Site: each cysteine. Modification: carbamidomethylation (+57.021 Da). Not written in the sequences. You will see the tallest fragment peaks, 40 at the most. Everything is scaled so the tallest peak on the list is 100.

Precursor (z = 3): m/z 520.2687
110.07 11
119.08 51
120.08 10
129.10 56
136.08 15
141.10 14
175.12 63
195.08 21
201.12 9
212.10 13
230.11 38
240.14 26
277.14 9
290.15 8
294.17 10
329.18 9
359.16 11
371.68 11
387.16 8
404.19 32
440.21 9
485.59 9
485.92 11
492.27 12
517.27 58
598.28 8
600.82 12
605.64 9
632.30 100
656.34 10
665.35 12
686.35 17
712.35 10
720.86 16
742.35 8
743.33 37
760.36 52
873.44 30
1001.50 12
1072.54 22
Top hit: TQEKAQLQDLNDR (99%)
Modifications: none; Share of listed intensity explained: 66%; Cleavages seen: 11 of 12; Precursor neutral mass: 1557.784 Da
Fragment matches: y1+ = 175.12 | b2-H2O+ = 212.10 | b2+ = 230.11 | y2+ = 290.15 | int EKA = 329.18 | b3+ = 359.16 | y6-H2O++ = 371.68 | y3-NH3+ = 387.16 | y3+ = 404.19 | y4+ = 517.27 | y10++ = 600.82 | y5+ = 632.30 | y11-H2O++ = 656.34 | y11++ = 665.35 | b6+ = 686.35 | y12-NH3++ = 720.86 | y6-H2O+ = 742.35 | y6-NH3+ = 743.33 | y6+ = 760.36 | y7+ = 873.44 | y8+ = 1001.50 | y9+ = 1072.54

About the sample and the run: The study covers Homo sapiens and Mus musculus. The protein sample was treated with trypsin for digestion. Setup: Q Exactive, HCD.